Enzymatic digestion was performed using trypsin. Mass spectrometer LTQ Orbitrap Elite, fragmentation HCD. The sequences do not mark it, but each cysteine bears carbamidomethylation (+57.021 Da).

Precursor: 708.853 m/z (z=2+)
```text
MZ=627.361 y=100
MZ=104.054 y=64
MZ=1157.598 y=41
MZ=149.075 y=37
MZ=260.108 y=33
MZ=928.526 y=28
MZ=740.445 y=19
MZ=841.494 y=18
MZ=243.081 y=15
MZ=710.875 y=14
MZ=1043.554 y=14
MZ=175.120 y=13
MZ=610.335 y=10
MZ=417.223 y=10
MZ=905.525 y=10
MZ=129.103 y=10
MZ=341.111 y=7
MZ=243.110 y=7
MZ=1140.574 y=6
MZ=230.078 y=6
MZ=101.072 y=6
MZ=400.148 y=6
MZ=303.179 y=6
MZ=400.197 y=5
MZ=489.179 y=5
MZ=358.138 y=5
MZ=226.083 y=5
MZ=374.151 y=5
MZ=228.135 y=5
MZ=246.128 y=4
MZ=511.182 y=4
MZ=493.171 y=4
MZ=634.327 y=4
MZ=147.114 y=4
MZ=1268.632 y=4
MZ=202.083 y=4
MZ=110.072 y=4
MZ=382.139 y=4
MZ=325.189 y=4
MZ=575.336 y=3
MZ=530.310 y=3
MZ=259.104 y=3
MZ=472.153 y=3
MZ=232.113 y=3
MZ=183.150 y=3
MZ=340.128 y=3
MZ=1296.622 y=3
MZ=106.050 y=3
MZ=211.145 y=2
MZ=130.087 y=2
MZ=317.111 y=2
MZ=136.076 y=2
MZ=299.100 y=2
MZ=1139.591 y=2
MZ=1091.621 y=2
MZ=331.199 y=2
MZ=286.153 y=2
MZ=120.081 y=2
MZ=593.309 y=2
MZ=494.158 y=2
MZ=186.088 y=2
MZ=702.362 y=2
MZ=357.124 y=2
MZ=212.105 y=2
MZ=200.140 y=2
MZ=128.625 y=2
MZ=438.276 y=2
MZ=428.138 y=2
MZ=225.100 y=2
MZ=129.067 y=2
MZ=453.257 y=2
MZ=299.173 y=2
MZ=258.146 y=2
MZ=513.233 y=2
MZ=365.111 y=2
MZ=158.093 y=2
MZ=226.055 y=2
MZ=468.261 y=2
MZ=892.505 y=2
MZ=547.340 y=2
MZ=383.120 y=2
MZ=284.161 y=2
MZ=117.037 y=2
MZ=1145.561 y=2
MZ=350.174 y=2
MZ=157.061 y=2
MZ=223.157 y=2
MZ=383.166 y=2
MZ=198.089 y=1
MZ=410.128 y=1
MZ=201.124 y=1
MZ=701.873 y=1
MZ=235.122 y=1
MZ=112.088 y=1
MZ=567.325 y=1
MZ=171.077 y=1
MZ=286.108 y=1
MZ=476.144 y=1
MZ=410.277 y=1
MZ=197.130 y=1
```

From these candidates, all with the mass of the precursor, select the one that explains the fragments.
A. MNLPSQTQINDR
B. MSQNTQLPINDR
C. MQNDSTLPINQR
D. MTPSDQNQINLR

C, i.e. MQNDSTLPINQR. Matching the b and y ions to the spectrum gives 1 for A, 1 for B, 13 for C and 1 for D.

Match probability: 0.99
Ion assignments: 175.120 is y1; 303.179 is y2; 417.223 is y3; 530.310 is y4; 627.361 is y5; 740.445 is y6; 841.494 is y7; 928.526 is y8; 1043.554 is y9; 1157.598 is y10; 260.108 is b2; 374.151 is b3; 489.179 is b4; 158.093 is y1-NH3; 286.153 is y2-NH3; 400.197 is y3-NH3; 610.335 is y5-NH3; 1139.591 is y10-H2O; 1140.574 is y10-NH3; 1268.632 is y11-NH3; 634.327 is y11-H2O++; 243.081 is b2-NH3; 357.124 is b3-NH3; 472.153 is b4-NH3; 232.113 is a2; 183.150 is LP-CO internal; 200.140 is IN-CO internal; 202.083 is ND-CO internal; 211.145 is LP internal; 228.135 is IN internal; 230.078 is ND internal; 243.110 is QN internal; 299.100 is NDS-H2O internal; 317.111 is NDS internal; 325.189 is PIN internal; 358.138 is QND internal; 438.276 is LPIN internal; 101.072 is immonium Q; 104.054 is immonium M; 112.088 is immonium R-NH3